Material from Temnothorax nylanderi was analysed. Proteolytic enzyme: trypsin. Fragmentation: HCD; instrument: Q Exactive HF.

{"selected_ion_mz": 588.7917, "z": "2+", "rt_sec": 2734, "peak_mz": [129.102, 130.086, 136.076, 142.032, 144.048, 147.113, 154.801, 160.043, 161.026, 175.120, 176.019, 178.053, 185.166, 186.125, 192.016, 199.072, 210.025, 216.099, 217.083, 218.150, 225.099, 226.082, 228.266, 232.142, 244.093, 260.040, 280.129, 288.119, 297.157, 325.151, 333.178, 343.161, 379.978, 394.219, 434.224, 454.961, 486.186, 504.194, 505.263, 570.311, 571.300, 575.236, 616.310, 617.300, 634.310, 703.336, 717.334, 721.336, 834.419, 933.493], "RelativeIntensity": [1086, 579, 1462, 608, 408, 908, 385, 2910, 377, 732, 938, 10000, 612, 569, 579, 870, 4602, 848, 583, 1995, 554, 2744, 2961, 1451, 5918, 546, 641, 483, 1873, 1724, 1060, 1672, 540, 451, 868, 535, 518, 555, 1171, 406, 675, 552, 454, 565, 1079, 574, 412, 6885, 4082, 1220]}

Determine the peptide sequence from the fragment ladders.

Charge 2+ and m/z 588.7917 put the neutral mass of the precursor at 1175.569 Da.

Reading from the C-terminal end, the y series starts at water plus a proton (19.018):
y1 147.113: +128.095 = K
y2 218.150: +71.037 = A
y3 333.178: +115.028 = D
y4 434.224: +101.046 = T
y5 505.263: +71.039 = A
y6 634.310: +129.047 = E
y7 721.336: +87.026 = S
y8 834.419: +113.083 = L/I
y9 933.493: +99.074 = V
Delta (MH+ - last y): 243.08 = a gap that may be D + Q, or E + N, or G + W (this step gives no order)

b-ion ladder, read starting at the N-terminus, from a single proton (1.007):
b2 244.093: +243.086 = a gap that may be D + Q, or E + N, or G + W (this step gives no order)
b3 343.161: +99.068 = V

The steps fix (243.086 Da)VLSEATDAK, where a mass stands for residues that they leave open. L stands for leucine or isoleucine, which have the same mass.

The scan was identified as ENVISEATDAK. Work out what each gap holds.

243.086 Da is EN, whose residues add up to 243.086.
Total: 1175.567 Da calculated, 1175.569 Da from the precursor.

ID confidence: 99%
Interpreted peaks:
* 129.102 = y1-H2O
* 130.086 = y1-NH3
* 147.113 = y1
* 199.072 = internal SE-H2O
* 216.099 = a2
* 217.083 = internal SE
* 218.150 = y2
* 226.082 = b2-H2O
* 244.093 = b2
* 288.119 = internal SEA
* 325.151 = b3-H2O
* 333.178 = y3
* 343.161 = b3
* 434.224 = y4
* 505.263 = y5
* 634.310 = y6
* 703.336 = y7-H2O
* 721.336 = y7
* 834.419 = y8
* 933.493 = y9